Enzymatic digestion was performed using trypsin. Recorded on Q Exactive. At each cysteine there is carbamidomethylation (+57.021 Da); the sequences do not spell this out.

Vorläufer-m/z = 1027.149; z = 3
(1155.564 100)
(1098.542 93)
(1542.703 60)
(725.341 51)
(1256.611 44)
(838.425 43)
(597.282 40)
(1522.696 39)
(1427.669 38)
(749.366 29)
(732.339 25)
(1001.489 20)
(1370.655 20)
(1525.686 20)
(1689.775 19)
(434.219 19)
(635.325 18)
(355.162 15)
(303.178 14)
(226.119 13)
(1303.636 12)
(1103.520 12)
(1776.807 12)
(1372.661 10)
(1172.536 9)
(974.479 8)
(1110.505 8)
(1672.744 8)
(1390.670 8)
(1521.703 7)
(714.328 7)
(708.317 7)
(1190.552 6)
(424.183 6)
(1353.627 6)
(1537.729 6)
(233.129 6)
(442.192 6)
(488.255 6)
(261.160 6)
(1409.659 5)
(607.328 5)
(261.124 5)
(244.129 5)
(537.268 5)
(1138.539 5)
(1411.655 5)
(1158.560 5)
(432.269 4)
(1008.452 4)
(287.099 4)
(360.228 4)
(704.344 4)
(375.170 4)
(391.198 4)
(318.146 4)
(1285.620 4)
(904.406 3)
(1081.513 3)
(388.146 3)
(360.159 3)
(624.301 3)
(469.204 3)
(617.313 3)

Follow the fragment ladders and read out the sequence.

Neutral mass 3078.425 Da (precursor m/z 1027.149, 3+).

The y series goes from the C-terminus, and its starting value is water plus a proton (19.018):
y? 303.178: +284.160 = a gap that fits Q + R (order open)
y? 434.219: +131.041 = M
y? 597.282: +163.063 = Y
y? 725.341: +128.059 = Q
y? 838.425: +113.084 = L/I
y? 1001.489: +163.064 = Y
y? 1098.542: +97.053 = P
y? 1155.564: +57.022 = G
y? 1256.611: +101.047 = T
y? 1370.655: +114.044 = N
y? 1427.669: +57.014 = G
y? 1542.703: +115.034 = a gap consistent with D
y? 1689.775: +147.072 = F
y? 1776.807: +87.032 = S
Last y ion to MH+: 1302.63 = a gap that this step does not resolve

In the b series, reading runs from the N-terminus and begins at a proton (1.007):
b2 244.129: +243.122 = a gap that fits D + K, or R + S (order open)
b3 375.170: +131.041 = M
b4 488.255: +113.085 = L/I
b5 635.325: +147.070 = F
b6 749.366: +114.041 = N
b8 974.479: +225.113 = a gap that fits P + Q (order open)
b9 1103.520: +129.041 = E
b10 1190.552: +87.032 = S
b11 1303.636: +113.084 = L/I
b12 1390.670: +87.034 = S
b13 1537.729: +147.059 = F

These steps get as far as [243.122 Da]MLFN[225.113 Da]ESLSF[115.034 Da]GNTGPYLQYM[284.160 Da], leaving the gaps open. I and L are not distinguished.

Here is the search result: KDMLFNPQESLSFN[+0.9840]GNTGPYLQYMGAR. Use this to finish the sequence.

243.122 Da is KD, whose residues add up to 243.122.
225.113 Da is PQ, whose residues add up to 225.111.
115.034 Da is N[+0.9840], whose residues add up to 115.027.
284.160 Da is GAR, whose residues add up to 284.160.
Whole peptide: calculated 3078.422 Da, measured 3078.425.

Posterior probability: 99%
Marked peaks:
- b(2)-H2O, 226.12
- internal PY-CO, 233.13
- b(2), 244.13
- internal PY, 261.12
- internal LF, 261.16
- internal N[+0.9840]GN, 287.10
- y(3), 303.18
- internal GPY, 318.15
- internal PQE, 355.16
- internal DML, 360.16
- b(3), 375.17
- internal N[+0.9840]GNT, 388.15
- y(4), 434.22
- internal PQES, 442.19
- internal NPQE, 469.20
- b(4), 488.26
- y(5), 597.28
- a(5), 607.33
- b(5)-H2O, 617.31
- b(5), 635.33
- y(6)-NH3, 708.32
- y(6), 725.34
- b(6)-NH3, 732.34
- b(6), 749.37
- y(7), 838.43
- b(8), 974.48
- y(8), 1001.49
- y(9)-NH3, 1081.51
- y(9), 1098.54
- b(9), 1103.52
- y(10)-NH3, 1138.54
- y(10), 1155.56
- b(10)-H2O, 1172.54
- b(10), 1190.55
- y(11), 1256.61
- b(11)-H2O, 1285.62
- b(11), 1303.64
- y(12)-NH3, 1353.63
- y(12), 1370.66
- b(12)-H2O, 1372.66
- b(12), 1390.67
- y(13)-H2O, 1409.66
- y(13), 1427.67
- y(14)-NH3, 1525.69
- b(13), 1537.73
- y(14), 1542.70
- y(15)-NH3, 1672.74
- y(15), 1689.78
- y(16), 1776.81